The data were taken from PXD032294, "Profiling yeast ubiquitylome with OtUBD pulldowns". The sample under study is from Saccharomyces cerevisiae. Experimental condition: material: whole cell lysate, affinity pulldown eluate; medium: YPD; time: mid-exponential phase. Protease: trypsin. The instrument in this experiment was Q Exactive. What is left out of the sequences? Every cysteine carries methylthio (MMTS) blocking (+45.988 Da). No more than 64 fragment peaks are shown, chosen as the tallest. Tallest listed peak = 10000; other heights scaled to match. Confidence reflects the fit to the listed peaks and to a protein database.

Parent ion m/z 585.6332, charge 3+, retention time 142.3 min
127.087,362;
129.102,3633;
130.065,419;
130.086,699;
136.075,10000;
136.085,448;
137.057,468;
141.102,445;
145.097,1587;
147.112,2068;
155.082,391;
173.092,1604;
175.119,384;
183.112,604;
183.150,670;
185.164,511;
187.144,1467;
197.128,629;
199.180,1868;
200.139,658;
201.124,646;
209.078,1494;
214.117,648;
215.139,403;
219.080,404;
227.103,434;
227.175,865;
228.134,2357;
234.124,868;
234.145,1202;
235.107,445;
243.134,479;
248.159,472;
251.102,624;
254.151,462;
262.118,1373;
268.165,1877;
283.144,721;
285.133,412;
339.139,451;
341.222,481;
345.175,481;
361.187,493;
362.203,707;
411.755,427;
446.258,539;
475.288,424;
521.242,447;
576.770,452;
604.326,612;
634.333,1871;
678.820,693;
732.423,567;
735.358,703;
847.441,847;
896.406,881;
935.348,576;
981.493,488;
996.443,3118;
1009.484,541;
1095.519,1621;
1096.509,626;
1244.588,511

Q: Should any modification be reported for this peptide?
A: No.

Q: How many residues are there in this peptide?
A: Residues: 15.

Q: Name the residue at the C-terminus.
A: Residue: lysine (K).

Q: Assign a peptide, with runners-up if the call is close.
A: ATLLNFVCDKEIQSK
Conf.: 0.99
Other contenders: none close

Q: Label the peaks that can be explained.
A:
y1-H2O 129.102
y1-NH3 130.086
a2 145.097
y1 147.112
b2-H2O 155.082
b2 173.092
y2 234.145
b3-H2O 268.165
y3-NH3 345.175
int(NFV) 361.187
y3 362.203
y4 475.288
y5 604.326
y11²⁺ 678.820
y6 732.423
y12²⁺ 735.358
y7 847.441
y8 996.443
y9 1095.519

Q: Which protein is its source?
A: Mannose 6-phosphate receptor-like protein 1 (MRL1, Q06815), residues 190 to 204.

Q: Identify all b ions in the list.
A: b2.